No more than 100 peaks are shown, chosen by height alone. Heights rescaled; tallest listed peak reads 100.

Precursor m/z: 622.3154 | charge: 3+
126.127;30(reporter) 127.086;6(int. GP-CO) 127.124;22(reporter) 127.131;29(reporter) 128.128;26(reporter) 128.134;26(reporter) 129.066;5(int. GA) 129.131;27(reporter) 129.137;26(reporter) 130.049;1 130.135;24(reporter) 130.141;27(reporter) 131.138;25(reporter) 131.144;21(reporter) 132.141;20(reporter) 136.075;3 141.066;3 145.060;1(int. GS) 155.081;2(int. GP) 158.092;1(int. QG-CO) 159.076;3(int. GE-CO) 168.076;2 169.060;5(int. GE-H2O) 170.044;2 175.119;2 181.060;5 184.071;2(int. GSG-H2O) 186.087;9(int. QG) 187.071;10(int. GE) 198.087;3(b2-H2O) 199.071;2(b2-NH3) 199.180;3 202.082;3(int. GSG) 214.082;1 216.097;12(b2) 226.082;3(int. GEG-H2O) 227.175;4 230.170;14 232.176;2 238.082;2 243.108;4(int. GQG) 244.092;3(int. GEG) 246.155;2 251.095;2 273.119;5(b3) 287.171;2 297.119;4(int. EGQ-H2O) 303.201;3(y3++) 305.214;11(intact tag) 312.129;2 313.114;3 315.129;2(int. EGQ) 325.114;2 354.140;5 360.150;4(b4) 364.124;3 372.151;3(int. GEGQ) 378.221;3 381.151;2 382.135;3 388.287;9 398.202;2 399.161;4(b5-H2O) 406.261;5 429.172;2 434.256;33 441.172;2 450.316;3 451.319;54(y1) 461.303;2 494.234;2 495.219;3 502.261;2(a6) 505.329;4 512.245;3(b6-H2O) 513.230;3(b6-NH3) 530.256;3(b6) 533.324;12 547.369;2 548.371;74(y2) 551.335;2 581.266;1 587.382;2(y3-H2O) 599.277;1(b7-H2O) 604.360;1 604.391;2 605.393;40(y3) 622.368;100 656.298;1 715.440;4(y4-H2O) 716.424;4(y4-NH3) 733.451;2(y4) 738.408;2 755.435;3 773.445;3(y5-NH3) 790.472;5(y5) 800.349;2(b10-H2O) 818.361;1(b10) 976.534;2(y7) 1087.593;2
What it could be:
1. SQGSGLSSGGAGEGQGPK[+304.2071] (prob. 0.99)
Calculated mass: 1863.9247 Da; Mass error: -0.2 ppm; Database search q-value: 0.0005; Precursor neutral mass: 1863.924 Da

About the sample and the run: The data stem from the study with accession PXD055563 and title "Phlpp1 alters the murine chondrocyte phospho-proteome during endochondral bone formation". The sample is from Mus musculus. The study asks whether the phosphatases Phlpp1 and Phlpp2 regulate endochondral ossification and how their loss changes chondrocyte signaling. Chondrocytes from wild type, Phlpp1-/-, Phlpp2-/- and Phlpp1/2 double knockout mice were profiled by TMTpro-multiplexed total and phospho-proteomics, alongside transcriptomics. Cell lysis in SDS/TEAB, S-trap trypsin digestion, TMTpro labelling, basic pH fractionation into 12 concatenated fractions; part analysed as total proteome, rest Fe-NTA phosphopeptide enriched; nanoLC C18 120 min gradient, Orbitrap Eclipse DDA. Digestion: trypsin.